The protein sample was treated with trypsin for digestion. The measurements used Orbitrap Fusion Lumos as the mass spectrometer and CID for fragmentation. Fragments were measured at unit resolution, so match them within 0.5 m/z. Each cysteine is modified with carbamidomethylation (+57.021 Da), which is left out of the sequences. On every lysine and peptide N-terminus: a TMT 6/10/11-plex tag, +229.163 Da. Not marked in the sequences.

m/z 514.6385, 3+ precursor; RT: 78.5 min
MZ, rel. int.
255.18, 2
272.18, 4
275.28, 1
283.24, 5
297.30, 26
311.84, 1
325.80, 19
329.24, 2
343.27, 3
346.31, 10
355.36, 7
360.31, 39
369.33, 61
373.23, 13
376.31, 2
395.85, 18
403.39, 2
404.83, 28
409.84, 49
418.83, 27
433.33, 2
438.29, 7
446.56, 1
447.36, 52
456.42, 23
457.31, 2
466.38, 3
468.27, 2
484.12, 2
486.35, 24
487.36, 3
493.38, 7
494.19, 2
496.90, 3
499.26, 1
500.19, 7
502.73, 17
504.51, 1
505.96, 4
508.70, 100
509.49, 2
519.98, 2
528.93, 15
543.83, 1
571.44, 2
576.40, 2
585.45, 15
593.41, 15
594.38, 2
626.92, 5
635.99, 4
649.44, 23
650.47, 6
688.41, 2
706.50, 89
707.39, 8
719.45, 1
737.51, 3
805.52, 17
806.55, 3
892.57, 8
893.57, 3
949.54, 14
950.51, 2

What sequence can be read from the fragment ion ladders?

Precursor m/z 514.6385 at 3+ works out to 1540.894 Da neutral mass.

The y ions, taken from the C-terminus, build up from water plus a proton (19.018):
y2 272.18: +253.16 = tentatively P + R, order unknown
y3 373.23: +101.05 = T
y4 486.35: +113.12 = L/I
y5 649.44: +163.09 = Y
y6 706.50: +57.06 = G
y7 805.52: +99.02 = V
y8 892.57: +87.05 = S
y9 949.54: +56.97 = G
Intact peptide (MH+) less the final y ion: 592.36 = a stretch of undetermined residues

b series from the N-terminal end, starting value H+ (1.007):
b1 343.27: +342.26 = L/I with the terminal +229.16
b2 456.42: +113.15 = L/I
b3 593.41: +136.99 = H
b5 737.51: +144.10 = tentatively G + S, order unknown

Partial sequence: LLHGSVGYLT{253.16}. I and L are not distinguished.

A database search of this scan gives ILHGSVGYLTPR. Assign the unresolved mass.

PR accounts for the 253.16 gap (calc. 253.154).
Whole peptide: calculated 1540.893 Da, measured 1540.894.

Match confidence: very high
Peak assignments: 272.18 [y2] | 297.30 [b3^2+] | 343.27 [b1] | 355.36 [y3-18] | 369.33 [b5^2+] | 373.23 [y3] | 403.39 [y7^2+] | 409.84 [b6-18^2+] | 418.83 [b6^2+] | 456.42 [b2] | 457.31 [b2 iso1] | 468.27 [y4-18] | 486.35 [y4] | 487.36 [y4 iso1] | 508.70 [precursor-18^3+] | 528.93 [b8^2+] | 585.45 [b9^2+] | 593.41 [b3] | 594.38 [b3 iso1] | 626.92 [b10-18^2+] | 635.99 [b10^2+] | 649.44 [y5] | 706.50 [y6] | 707.39 [y6 iso1] | 737.51 [b5] | 805.52 [y7] | 806.55 [y7 iso1] | 892.57 [y8] | 949.54 [y9] | 950.51 [y9 iso1]